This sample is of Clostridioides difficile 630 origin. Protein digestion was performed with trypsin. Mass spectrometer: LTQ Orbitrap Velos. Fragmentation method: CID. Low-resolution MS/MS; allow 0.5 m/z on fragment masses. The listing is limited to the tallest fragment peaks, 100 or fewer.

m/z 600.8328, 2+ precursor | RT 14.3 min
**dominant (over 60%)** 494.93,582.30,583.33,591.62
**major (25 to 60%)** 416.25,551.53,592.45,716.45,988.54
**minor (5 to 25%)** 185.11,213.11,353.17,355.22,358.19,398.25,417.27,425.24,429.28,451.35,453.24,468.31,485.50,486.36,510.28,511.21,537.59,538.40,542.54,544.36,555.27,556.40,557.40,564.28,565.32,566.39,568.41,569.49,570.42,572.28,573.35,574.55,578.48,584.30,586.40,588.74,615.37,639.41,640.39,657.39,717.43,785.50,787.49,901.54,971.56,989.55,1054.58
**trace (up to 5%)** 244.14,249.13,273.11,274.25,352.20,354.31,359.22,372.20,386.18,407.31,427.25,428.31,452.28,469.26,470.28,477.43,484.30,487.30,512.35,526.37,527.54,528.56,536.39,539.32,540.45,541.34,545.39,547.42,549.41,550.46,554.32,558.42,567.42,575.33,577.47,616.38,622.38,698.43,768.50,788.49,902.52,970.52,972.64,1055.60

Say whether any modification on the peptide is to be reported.
No reportable modification.

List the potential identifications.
{"VLSNATAKPGDK": "99%"}

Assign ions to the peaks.
- y10++, 494.93
- parent-H2O++, 591.62
- y4, 416.25
- y7, 716.45
- y10, 988.54
- y11++, 551.53
- y8, 787.49
- y5, 544.36
- y10 13C, 989.55
- y6, 615.37
- y7 13C, 717.43
- b11, 1054.58
- y9++, 451.35
- y10-NH3, 971.56
- y9, 901.54
- b6-H2O, 568.41
- b6, 586.40
- b7-NH3, 640.39
- y4-H2O, 398.25
- y4 13C, 417.27
- b8, 785.50
- b2, 213.11
- b7, 657.39
- b7-H2O, 639.41
- a2, 185.11
- b5-NH3, 468.31
- y8 13C, 788.49
- b11 13C, 1055.60
- y2-H2O, 244.14
- y10-NH3 13C, 972.64
- y5 13C, 545.39
- y9 13C, 902.52
- y5-H2O, 526.37
- y7-H2O, 698.43
- y6 13C, 616.38
- b8-NH3, 768.50
- y10-H2O, 970.52